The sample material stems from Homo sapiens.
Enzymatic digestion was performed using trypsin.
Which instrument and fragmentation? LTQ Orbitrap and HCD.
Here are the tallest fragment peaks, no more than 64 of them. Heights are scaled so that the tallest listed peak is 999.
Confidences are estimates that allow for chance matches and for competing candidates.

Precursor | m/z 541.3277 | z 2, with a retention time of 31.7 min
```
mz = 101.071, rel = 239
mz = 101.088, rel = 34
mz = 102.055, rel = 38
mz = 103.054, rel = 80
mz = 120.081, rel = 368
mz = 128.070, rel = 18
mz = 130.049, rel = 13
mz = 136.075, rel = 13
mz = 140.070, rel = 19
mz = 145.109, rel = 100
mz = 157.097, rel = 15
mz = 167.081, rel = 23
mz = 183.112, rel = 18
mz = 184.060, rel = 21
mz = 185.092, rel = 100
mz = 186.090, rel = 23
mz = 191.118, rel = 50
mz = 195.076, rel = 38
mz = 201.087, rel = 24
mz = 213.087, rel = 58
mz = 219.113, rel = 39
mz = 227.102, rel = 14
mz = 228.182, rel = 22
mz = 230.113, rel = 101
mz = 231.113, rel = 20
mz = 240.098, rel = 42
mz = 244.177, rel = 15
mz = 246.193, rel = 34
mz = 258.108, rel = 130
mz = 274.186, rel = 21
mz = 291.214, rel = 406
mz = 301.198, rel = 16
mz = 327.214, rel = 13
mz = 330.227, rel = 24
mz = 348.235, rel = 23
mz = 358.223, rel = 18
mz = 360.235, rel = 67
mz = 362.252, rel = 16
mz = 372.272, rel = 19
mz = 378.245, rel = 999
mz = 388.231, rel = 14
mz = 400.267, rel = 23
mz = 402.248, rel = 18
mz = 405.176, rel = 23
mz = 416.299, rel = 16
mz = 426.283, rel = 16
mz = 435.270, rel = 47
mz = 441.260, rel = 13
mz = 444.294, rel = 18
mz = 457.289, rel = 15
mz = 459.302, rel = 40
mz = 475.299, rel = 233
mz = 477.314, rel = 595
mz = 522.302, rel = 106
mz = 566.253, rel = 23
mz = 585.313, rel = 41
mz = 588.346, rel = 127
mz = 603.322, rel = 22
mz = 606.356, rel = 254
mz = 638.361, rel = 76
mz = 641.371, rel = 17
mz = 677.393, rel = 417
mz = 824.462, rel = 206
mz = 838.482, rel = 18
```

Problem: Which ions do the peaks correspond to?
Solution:
- Y immonium, 136.08
- whole tag, 145.11
- b1+, 244.18
- y1-NH3+, 274.19
- y1+, 291.21
- b2-H2O+, 327.21
- y2-H2O+, 360.24
- y2+, 378.25
- a3+, 416.30
- b3-H2O+, 426.28
- b3+, 444.29
- y3-H2O+, 457.29
- y3+, 475.30
- y4+, 638.36
- y6+, 838.48

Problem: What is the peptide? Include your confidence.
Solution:
1. [iTRAQ4plex]-VTVYPSK[iTRAQ4plex] - 98%

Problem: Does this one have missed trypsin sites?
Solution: None were missed.

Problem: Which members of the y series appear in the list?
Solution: y1, y2, y3, y4 and y6.

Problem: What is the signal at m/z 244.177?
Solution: The peak at m/z 244.177 belongs to b1+, i.e. the first residue (V), charge 1+.

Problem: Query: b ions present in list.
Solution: b1 and b3.